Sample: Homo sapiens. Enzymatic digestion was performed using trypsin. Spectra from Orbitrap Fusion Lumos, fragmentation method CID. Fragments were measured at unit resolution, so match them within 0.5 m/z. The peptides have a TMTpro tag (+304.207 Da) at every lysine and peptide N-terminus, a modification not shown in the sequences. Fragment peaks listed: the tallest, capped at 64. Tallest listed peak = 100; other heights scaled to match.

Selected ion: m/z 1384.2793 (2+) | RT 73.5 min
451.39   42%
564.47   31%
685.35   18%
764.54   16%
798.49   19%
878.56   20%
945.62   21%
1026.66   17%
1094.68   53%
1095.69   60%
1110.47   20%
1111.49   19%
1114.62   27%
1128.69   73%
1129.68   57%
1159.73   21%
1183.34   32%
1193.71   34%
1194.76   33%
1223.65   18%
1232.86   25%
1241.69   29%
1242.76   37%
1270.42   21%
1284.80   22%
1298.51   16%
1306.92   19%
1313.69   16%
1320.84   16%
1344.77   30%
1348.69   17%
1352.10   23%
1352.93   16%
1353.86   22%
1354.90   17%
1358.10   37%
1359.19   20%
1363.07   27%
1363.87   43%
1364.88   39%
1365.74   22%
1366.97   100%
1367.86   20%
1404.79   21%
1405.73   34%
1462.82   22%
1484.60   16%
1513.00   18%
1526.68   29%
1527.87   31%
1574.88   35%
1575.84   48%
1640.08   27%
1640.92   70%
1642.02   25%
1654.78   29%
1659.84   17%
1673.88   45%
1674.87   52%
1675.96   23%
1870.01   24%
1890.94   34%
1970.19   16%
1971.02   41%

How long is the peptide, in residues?
Peptide length = 21 residues.

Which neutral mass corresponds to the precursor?
In daltons, 2766.544, from (m/z − 1.00728) × 2.

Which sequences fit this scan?
#1 VGSHITGGDIYGIVSENSLIK: almost certain

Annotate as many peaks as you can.
b_9 1128.69; b_9 isotope 1129.68; y_7 1094.68; b_14 isotope 1674.87; b_14 1673.88; y_10 1363.87; y_1 451.39; y_10 isotope 1364.88; b_13 1574.88; y_8 1193.71; y_2 564.47; b_10 1241.69; y_12 1640.08; b_16^2+ 945.62; b_11 1404.79; y_5 878.56; b_5 798.49; y_9 1306.92; b_10-18 1223.65; b_4 685.35; y_16 1970.19; y_4 764.54